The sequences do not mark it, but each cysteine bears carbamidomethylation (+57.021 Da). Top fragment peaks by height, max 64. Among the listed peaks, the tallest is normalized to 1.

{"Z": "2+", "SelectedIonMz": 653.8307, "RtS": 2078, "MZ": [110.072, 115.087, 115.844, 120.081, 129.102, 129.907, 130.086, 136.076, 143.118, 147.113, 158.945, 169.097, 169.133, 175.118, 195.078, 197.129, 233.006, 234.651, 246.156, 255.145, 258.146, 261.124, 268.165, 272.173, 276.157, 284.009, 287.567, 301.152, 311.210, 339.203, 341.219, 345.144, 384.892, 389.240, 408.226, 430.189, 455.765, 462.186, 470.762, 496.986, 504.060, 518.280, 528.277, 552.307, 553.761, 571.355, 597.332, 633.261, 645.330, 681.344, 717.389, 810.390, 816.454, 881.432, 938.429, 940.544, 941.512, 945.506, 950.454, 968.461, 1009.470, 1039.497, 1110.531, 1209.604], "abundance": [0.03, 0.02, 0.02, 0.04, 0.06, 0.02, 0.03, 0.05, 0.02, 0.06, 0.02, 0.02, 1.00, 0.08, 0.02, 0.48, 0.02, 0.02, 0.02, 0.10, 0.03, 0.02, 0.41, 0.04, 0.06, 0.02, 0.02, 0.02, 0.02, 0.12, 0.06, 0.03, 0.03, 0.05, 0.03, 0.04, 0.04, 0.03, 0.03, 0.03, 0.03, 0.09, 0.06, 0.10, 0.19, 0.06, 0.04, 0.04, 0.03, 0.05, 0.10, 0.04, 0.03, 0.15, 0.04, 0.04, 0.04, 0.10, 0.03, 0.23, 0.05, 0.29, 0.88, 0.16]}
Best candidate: PVAASAEYELEK
Probability: 99%
Runners-up: none
Modifications: none | Elemental formula: C58H91N13O21 | Theoretical neutral mass: 1305.6452 Da | Precursor mass error: +1.2 ppm | Intensity explained: 71% | Bond coverage: 11 of 11 | Protein: Neurabin-1 (PPP1R9A, Q9ULJ8) | Precursor neutral mass: 1305.647 Da | Order not shown by the fragments: none
What each peak is:
y1 +K	147.113
y2 +E	276.157
y3 +L	389.240
y4 +E	518.280
y5 +Y	681.344
y6 +E	810.390
y7 +A	881.432
y8 +S	968.461
y9 +A	1039.497
y10 +A	1110.531
y11 +V	1209.604
b2 +PV	197.129
b3 +A	268.165
b4 +A	339.203
y1-H2O	129.102
y1-NH3	130.086
y2-H2O	258.146
y8-H2O	950.454
b5-H2O	408.226
a2	169.133
a4	311.210
int(AASA)	301.152
Imm-Y	136.076

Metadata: The sample originates from Homo sapiens. Fragmentation by HCD.